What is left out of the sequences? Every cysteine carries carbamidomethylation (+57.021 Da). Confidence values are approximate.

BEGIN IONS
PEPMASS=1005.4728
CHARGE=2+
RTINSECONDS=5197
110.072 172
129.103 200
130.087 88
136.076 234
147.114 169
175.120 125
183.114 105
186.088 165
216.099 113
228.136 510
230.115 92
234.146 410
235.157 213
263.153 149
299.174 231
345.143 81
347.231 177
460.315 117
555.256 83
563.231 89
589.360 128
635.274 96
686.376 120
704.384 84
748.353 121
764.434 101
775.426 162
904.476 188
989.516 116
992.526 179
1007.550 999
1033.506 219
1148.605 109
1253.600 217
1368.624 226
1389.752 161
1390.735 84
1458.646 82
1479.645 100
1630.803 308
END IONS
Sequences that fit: {"INANTQN(+0.98)GYEEADELISK": "very high, 99%"}
Molecular formula: C84H132N22O35
Calculated mass: 2008.9225 Da
Error: +4.2 ppm
From protein: Protein channel (TOM70, Q59LZ5)
Position in protein: 309-326
Species: Candida albicans
Precursor neutral mass: 2008.931 Da
Residues whose order the peaks leave open: I1-N2, N4-Q6, G8-Y9
Peak annotations:
129.103	y1-H2O
130.087	y1-NH3
136.076	Y immonium
147.114	y1
186.088	int. NA
216.099	int. NT
228.136	b2
230.115	int. TQ
234.146	y2
299.174	b3
345.143	int. TQN(+0.98)
347.231	y3
460.315	y4
589.360	y5
686.376	y6-H2O
704.384	y6
775.426	y7
904.476	y8
1033.506	y9
1253.600	y11
1368.624	y12

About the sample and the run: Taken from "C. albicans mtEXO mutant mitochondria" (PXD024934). Sample organism: Candida albicans. Sample conditions: material: isolated mitochondria; extract: FASP trypsin digest. Proteins were cut into peptides with trypsin. Instrument = LTQ Orbitrap Elite; fragmentation = HCD.